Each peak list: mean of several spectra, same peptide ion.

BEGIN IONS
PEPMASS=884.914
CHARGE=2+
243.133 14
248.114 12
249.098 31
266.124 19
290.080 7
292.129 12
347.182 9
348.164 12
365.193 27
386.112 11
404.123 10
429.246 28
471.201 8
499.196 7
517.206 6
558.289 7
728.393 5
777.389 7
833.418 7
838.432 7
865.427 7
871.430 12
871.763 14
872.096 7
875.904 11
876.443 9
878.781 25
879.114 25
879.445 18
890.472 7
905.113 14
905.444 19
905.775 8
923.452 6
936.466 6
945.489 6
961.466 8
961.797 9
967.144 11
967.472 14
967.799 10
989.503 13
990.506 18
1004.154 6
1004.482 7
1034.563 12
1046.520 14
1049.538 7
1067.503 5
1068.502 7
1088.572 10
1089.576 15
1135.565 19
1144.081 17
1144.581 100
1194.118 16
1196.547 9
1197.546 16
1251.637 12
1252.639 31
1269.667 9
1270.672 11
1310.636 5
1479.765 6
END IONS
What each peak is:
* 429.246 = y4
* 558.289 = y5
* 728.393 = y7
* 1479.765 = y13
* 290.080 = b2
* 404.123 = b3
* 517.206 = b4
* 386.112 = b3-H2O
* 499.196 = b4-H2O
* 875.904 = parent-H2O²⁺
Ranked matches:
* EC[Carbamidomethyl]NIYVN[Deamidated]FAVEPGQK	0.99
Calculated monoisotopic mass: 1767.8138 Da
Share of listed intensity explained: 12%
Cleavages seen: 6 of 14
Source protein: Spermidine/putrescine import ATP-binding protein PotA (potA, P69874)
Location: 275-289

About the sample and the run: Origin (species): Escherichia coli. Acquired with HCD fragmentation.